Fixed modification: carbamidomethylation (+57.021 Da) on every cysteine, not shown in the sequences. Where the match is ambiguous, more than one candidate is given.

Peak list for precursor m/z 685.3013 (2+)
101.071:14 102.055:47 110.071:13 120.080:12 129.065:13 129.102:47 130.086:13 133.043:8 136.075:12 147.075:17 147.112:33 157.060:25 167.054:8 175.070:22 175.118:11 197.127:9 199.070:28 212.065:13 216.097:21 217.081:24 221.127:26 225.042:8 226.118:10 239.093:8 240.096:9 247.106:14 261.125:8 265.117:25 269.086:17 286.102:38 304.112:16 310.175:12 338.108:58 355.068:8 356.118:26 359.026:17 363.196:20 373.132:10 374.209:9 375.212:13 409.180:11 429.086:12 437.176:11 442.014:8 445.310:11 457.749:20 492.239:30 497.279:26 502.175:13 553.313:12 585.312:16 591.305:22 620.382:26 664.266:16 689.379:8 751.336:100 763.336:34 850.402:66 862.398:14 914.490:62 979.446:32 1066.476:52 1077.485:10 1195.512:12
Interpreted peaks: 102.055 [a(1)]; 129.102 [y(1)-H2O]; 763.336 [y(6)]; 147.112 [y(1)]; 265.117 [a(2)]; 664.266 [y(5)]; 101.071 [immonium Q]; 862.398 [y(7)]; 130.086 [y(1)-NH3]; 136.075 [immonium Y]; 1077.485 [y(9)]; 133.043 [immonium C(cam)]
Suggested sequence: EYSQVVENCNK
Assignment confidence: 85%
Mods: only the fixed ones | Elemental formula: C56H88N16O22S | Theoretical neutral mass: 1368.5980 Da | Error: -7.2 ppm | Explained intensity: 20% | Bond coverage: 5 of 10 | Precursor neutral mass: 1368.588 Da

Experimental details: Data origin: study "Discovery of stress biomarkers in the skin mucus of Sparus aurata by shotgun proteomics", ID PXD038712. Sample species: Sparus aurata. Digestion: trypsin. Recorded on Q Exactive.